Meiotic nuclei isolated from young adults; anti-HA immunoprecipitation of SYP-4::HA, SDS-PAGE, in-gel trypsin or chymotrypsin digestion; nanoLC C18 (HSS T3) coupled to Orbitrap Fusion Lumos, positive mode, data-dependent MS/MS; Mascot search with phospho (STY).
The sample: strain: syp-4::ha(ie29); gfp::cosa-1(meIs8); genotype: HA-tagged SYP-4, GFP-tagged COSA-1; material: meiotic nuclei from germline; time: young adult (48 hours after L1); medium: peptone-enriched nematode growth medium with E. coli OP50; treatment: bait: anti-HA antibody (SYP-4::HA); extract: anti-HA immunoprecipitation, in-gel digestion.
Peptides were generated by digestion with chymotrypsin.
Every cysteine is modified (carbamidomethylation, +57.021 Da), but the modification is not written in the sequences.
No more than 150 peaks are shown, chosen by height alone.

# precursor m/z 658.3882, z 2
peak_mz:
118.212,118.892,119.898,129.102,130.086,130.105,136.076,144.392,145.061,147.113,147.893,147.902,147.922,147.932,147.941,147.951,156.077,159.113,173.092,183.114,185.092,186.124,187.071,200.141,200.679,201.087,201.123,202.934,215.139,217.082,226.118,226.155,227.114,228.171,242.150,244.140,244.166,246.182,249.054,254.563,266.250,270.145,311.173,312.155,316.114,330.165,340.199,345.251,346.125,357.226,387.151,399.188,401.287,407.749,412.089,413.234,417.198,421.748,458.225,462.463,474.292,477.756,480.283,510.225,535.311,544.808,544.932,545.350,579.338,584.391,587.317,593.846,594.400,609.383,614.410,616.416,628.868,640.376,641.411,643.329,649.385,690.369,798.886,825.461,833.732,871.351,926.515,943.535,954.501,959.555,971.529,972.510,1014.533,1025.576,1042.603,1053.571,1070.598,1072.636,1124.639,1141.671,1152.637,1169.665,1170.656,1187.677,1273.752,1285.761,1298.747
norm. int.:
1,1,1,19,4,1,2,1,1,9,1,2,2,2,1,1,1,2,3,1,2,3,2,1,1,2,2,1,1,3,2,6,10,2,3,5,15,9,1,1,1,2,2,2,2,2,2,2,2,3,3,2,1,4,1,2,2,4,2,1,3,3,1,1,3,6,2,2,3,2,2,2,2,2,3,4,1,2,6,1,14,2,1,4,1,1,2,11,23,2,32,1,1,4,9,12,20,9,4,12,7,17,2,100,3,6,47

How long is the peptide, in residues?
It has 11 residues.

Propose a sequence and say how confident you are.
SRIIRSEEVVK (very high, 99%)

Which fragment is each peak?
129.102: y1-18; 130.086: y1-17; 130.105: y1-18 isotope; 147.113: y1; 227.114: b2-17; 228.171: y2-18; 244.140: b2; 246.182: y2; 340.199: b3-17; 345.251: y3; 346.125: SEE internal; 357.226: b3; 413.234: b7-17^2+; 421.748: b7^2+; 474.292: y4; 477.756: b8-17^2+; 480.283: y8^2+; 609.383: b5-17; 649.385: precursor-18^2+; 690.369: y6; 825.461: b7-17; 943.535: a8; 954.501: b8-17; 959.555: y8; 971.529: b8; 1042.603: a9; 1053.571: b9-17; 1070.598: b9; 1072.636: y9; 1141.671: a10; 1152.637: b10-17; 1169.665: b10

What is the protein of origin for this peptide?
Large ribosomal subunit protein uL4 (rpl-4, O02056), residues 290 to 300.

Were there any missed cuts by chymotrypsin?
The peptide contains none.